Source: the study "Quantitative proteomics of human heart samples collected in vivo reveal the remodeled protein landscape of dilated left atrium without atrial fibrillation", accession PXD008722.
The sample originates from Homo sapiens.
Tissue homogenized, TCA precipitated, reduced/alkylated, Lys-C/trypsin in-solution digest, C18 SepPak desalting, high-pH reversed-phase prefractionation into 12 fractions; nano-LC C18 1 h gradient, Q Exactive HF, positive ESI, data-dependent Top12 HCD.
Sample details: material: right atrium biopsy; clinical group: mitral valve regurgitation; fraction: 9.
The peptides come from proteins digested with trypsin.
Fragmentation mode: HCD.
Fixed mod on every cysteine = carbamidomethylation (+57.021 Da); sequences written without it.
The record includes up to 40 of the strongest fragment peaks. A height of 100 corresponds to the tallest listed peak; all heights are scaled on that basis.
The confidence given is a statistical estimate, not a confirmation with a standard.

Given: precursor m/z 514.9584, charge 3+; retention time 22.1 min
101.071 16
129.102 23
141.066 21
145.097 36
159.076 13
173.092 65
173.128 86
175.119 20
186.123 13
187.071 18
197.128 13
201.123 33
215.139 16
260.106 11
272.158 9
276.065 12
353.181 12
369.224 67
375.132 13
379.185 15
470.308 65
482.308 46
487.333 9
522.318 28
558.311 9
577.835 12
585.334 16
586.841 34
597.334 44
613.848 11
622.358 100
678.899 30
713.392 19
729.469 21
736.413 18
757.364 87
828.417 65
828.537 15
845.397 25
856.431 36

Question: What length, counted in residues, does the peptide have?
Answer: Residues: 14.

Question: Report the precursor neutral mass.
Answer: (m/z − 1.00728) × 3 = 1541.853 Da.

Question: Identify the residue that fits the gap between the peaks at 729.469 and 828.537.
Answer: They sit 99.068 apart, and that matches valine (V) (residue mass 99.068).

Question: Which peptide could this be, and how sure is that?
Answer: ADIAESQVNKLRAK
Confidence in the match: firm, 99%
Next best: none

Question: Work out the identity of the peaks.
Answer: y11++ at 622.358, y4-NH3 at 470.308, y10++ at 586.841, y2-NH3 at 201.123, y12++ at 678.899, y9++ at 522.318, y1-H2O at 129.102, y6 at 729.469, y13++ at 736.413, b2 at 187.071, imm Q at 101.071, y7 at 828.537, a2 at 159.076, y10-H2O++ at 577.835, b4-H2O at 353.181, y11-NH3++ at 613.848, a3 at 272.158, y4 at 487.333
Looks chimeric with: TAVCDIPPR (2+), giving b2 at 173.092, y1 at 175.119, y3 at 369.224, y4 at 482.308, y5 at 597.334, y6 at 757.364, y7 at 856.431